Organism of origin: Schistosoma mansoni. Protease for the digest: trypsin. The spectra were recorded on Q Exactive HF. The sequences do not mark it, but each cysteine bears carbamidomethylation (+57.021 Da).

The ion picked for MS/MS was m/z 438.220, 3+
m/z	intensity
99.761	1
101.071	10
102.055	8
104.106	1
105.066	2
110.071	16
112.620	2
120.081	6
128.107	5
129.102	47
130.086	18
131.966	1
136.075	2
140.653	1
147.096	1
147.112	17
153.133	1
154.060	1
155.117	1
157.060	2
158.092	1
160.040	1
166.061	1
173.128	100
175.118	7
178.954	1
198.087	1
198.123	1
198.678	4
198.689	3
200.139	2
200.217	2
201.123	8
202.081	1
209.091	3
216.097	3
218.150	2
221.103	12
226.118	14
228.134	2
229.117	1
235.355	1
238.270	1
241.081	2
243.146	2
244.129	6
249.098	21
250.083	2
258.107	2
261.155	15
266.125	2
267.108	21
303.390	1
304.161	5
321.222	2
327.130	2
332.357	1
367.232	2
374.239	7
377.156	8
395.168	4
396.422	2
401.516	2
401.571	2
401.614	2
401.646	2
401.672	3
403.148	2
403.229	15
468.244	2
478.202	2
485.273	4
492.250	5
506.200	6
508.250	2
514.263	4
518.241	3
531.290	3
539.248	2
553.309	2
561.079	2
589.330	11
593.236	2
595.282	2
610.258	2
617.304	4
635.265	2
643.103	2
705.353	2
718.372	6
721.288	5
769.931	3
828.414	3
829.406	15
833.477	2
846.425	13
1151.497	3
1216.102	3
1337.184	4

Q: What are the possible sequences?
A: SLEHQESQLNK
Confidence: 0.99

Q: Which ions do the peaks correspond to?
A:
| m/z | ion |
|---|---|
| 101.071 | Q immonium |
| 102.055 | E immonium |
| 110.071 | H immonium |
| 129.102 | y1-H2O |
| 130.086 | y1-NH3 |
| 147.112 | y1 |
| 173.128 | a2 |
| 198.087 | internal SQ-H2O |
| 200.139 | internal LN-CO |
| 201.123 | b2 |
| 216.097 | internal SQ |
| 228.134 | internal LN |
| 243.146 | y2-H2O |
| 244.129 | y2-NH3 |
| 249.098 | internal EH-H2O |
| 258.107 | internal QE |
| 261.155 | y2 |
| 266.125 | internal HQ |
| 267.108 | internal EH |
| 374.239 | y3 |
| 377.156 | internal EHQ-H2O |
| 395.168 | internal EHQ |
| 485.273 | y4-NH3 |
| 492.250 | y8(2+) |
| 508.250 | internal LEHQ |
| 518.241 | b9-NH3(2+) |
| 589.330 | y5 |
| 595.282 | b5 |
| 718.372 | y6 |
| 828.414 | y7-H2O |
| 829.406 | y7-NH3 |
| 846.425 | y7 |

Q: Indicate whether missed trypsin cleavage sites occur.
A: No missed cleavages.

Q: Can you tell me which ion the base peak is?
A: For m/z 173.128, the assignment is a2: the first 2 residues (SL), charge 1+, minus CO.

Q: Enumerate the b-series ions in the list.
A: b2 and b5.